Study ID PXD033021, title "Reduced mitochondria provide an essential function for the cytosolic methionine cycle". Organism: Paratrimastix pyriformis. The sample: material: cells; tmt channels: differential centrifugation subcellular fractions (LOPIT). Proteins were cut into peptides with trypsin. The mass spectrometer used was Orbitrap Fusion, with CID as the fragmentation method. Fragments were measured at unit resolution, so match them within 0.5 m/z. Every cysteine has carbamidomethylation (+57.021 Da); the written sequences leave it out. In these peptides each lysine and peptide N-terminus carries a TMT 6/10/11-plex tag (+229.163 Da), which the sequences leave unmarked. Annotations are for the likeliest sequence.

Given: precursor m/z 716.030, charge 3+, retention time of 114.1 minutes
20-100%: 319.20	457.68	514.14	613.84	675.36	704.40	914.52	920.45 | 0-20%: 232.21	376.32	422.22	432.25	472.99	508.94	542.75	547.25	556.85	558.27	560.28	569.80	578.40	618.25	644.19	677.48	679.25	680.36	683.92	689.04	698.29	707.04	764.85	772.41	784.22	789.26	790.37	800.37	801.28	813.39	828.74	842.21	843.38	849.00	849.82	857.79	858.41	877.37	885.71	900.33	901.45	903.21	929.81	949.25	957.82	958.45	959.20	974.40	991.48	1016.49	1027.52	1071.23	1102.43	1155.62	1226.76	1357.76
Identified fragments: 232.21 is y2; 319.20 is y3; 432.25 is y4; 547.25 is y5; 618.25 is y6; 675.36 is y7; 789.26 is y8; 920.45 is y9; 991.48 is y10; 560.28 is y11^2+; 772.41 is b5; 843.38 is b6; 422.22 is b6^2+; 457.68 is b7^2+; 1027.52 is b8; 1155.62 is b9; 578.40 is b9^2+; 1226.76 is b10; 613.84 is b10^2+; 1357.76 is b11; 764.85 is b13^2+; 800.37 is b14^2+; 857.79 is b15^2+; 957.82 is b17^2+; 849.00 is b15-18^2+; 949.25 is b17-18^2+; 914.52 is b7 or b16^2+; 790.37 is y8 iso1
Candidates, best first:
- VEDAQAALQAMNGADISGR (confidence 99%)
Explained intensity: 63%
Cleavages seen: 13 of 18
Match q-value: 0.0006
From protein: Nucleolin S homeolog (PAPYR_8034, A0ABQ8UBH7)
Location: 312-330
Protein's organism: Paratrimastix pyriformis
Neutral mass: 2145.068 Da
Order not shown by the fragments: V1-Q5, G18-R19